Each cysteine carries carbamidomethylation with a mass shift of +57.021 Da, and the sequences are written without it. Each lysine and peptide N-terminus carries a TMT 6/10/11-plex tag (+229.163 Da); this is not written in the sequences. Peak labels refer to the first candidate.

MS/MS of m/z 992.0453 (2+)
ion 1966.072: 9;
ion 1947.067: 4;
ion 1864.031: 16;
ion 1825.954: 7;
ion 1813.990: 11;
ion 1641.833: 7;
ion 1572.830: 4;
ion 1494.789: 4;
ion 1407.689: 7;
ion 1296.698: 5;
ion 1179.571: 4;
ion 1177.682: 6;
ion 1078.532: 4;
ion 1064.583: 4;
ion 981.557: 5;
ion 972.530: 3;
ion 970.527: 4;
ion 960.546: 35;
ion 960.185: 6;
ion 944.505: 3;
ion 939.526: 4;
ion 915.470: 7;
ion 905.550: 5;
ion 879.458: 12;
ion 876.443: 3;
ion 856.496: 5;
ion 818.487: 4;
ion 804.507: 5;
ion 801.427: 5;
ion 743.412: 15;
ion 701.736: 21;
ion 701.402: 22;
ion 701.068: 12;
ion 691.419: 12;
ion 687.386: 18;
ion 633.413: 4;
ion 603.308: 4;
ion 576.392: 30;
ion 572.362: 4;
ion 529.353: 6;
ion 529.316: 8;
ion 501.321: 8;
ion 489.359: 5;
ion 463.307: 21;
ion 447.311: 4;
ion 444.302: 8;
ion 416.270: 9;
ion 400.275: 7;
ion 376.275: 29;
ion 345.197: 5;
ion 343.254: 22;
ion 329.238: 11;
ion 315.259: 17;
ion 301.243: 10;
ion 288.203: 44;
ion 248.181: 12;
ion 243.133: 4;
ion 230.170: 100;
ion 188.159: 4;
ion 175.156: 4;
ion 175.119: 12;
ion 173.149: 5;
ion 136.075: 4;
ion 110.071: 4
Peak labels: 136.075: immonium Y, 230.170: whole tag, 315.259: a1, 343.254: b1, 376.275: y1, 444.302: b2, 463.307: y2, 501.321: b3, 572.362: b4, 576.392: y3, 687.386: b5, 691.419: y4, 801.427: b6, 804.507: y5, 905.550: y6, 915.470: b7, 1078.532: b8, 1296.698: y9, 1407.689: b11
Likeliest peptide: ITGADNNYTIDLSK
Certainty: 99%
Other possibilities: n/a
Theoretical neutral mass: 1982.0726 Da
Error: +1.7 ppm
Matched intensity: 44%
Bonds covered: 13 of 13
Neutral mass: 1982.076 Da
Order not shown by the fragments: none

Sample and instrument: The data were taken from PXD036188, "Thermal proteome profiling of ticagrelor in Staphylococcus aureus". The biological source of the sample is Staphylococcus aureus. The sample: tmt mix: ticagrelor doses and temperatures (2D thermal proteome profiling). Protease for the digest: trypsin. Instrument: Q Exactive.